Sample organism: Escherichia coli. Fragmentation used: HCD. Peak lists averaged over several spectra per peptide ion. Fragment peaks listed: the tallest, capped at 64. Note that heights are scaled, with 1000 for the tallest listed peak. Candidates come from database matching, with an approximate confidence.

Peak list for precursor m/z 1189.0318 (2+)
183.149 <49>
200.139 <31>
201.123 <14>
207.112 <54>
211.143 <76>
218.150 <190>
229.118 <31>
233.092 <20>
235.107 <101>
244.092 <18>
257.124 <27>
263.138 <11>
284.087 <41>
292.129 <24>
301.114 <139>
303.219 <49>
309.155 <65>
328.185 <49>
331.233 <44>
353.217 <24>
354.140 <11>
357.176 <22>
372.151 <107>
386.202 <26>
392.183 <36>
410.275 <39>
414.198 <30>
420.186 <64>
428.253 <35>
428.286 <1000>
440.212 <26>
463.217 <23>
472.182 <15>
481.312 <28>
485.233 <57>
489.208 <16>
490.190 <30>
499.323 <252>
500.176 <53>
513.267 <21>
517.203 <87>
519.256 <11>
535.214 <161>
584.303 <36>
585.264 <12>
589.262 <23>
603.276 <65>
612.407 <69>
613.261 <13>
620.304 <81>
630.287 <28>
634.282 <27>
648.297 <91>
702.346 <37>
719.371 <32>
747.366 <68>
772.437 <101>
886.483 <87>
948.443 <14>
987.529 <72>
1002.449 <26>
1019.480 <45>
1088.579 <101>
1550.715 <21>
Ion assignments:
mz,ion
218.150,y2
331.233,y3
428.286,y4
499.323,y5
612.407,y6
235.107,b2
292.129,b3
420.186,b4
535.214,b5
648.297,b6
747.366,b7
948.443,b9
1019.480,b10
200.139,y2-H2O
201.123,y2-NH3
410.275,y4-H2O
517.203,b5-H2O
630.287,b6-H2O
1002.449,b10-NH3
207.112,a2
620.304,a6
719.371,a7
183.149,internal PL-CO
211.143,internal PL
229.118,internal DI
244.092,internal QD
257.124,internal AGQ
301.114,internal GQD
328.185,internal DIV
353.217,internal APLA
357.176,internal QDI
372.151,internal AGQD
414.198,internal GQDI
Proposed peptide: YAGQDIVSNASC[Carbamidomethyl]TT[Phospho]NCLAPLAK
Estimated probability: 45%
Close rivals: YAGQDIVSNASC[Carbamidomethyl]T[Phospho]TNCLAPLAK (40%); YAGQDIVSNAS[Phospho]C[Carbamidomethyl]TTNCLAPLAK (15%)
Localization is not certain.
Species: Escherichia coli